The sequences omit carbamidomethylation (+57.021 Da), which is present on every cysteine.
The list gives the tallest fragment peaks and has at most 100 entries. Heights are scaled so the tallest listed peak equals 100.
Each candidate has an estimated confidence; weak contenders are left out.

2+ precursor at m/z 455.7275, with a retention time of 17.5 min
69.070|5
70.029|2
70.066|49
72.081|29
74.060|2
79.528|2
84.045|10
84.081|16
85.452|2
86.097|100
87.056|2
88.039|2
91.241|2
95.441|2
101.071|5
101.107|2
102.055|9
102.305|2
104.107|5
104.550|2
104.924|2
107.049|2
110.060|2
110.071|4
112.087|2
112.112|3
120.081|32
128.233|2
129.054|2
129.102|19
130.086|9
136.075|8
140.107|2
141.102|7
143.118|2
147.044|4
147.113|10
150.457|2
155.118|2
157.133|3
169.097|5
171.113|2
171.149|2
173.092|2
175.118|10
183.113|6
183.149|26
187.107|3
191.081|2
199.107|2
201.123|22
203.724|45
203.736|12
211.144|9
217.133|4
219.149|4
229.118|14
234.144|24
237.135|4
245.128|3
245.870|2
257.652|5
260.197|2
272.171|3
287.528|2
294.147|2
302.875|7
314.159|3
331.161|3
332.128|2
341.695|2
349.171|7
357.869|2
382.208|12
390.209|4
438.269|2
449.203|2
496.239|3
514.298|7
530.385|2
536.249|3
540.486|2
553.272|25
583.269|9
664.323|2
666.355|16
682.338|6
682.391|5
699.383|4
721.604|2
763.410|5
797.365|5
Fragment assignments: 147.113: y1+ +K | 234.144: y2+ +S | 349.171: y3+ +N(deam) | 496.239: y4+ +F | 583.269: y5+ +S | 682.338: y6+ +V | 797.365: y7+ +D | 229.118: b2+ +ID | 129.102: y1-H2O+ | 130.086: y1-NH3+ | 331.161: y3-H2O+ | 664.323: y6-H2O+ | 201.123: a2+ | 449.203: int DVSF | 72.081: immonium V | 84.081: immonium K-NH3 | 86.097: immonium L/I | 88.039: immonium D | 101.107: immonium K | 120.081: immonium F
Possible sequences:
* IDVSFN(deam)SK, near certain
Modified residues: deamidation on N6; Chemical formula: C40H63N9O15; Theoretical neutral mass: 909.4444 Da; Matched intensity: 44%; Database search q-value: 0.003; Residues whose order the peaks leave open: none

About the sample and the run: Material from Mus musculus was analysed. Sample conditions: treatment: IgG control pull-down. The peptides come from proteins digested with trypsin. Instrument: Q Exactive (fragmentation by HCD).